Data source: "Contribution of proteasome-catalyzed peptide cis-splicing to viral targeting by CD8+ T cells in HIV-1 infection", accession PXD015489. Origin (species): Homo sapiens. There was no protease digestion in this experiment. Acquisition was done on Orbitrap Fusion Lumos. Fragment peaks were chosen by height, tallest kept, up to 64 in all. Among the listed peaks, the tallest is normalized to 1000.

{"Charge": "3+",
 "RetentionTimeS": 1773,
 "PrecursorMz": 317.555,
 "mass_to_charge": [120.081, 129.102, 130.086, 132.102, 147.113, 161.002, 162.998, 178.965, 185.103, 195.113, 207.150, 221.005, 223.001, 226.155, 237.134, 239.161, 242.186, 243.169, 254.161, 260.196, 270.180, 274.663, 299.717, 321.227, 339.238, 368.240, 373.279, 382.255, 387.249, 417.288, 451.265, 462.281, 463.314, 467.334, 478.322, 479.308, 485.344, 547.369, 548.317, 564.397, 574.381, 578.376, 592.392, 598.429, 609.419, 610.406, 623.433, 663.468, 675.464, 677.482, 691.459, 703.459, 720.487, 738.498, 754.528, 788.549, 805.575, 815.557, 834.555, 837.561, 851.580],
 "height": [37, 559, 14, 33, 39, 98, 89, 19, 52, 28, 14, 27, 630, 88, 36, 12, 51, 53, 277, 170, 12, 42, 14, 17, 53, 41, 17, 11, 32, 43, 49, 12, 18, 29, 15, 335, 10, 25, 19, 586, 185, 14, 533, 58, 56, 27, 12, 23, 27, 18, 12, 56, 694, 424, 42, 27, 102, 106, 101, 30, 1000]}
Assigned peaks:
132.102 → y1
242.186 → y2-H2O
243.169 → y2-NH3
260.196 → y2
299.717 → y5^2
339.238 → PKI internal
373.279 → y3
382.255 → RPK internal
467.334 → PKIK internal
479.308 → PRPK internal
578.376 → b5
592.392 → PRPKI internal
598.429 → y5
663.468 → a6
691.459 → b6
720.487 → PRPKIK internal
754.528 → y6
834.555 → y7-NH3
851.580 → y7
Shortlist:
- VPRPKIKL [99%]
Modifications: none
Molecular formula: C45H83N13O9
Explained intensity: 45%
Bonds covered: 6 of 7
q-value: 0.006
Measured neutral mass: 949.643 Da
Order not shown by the fragments: P4-K5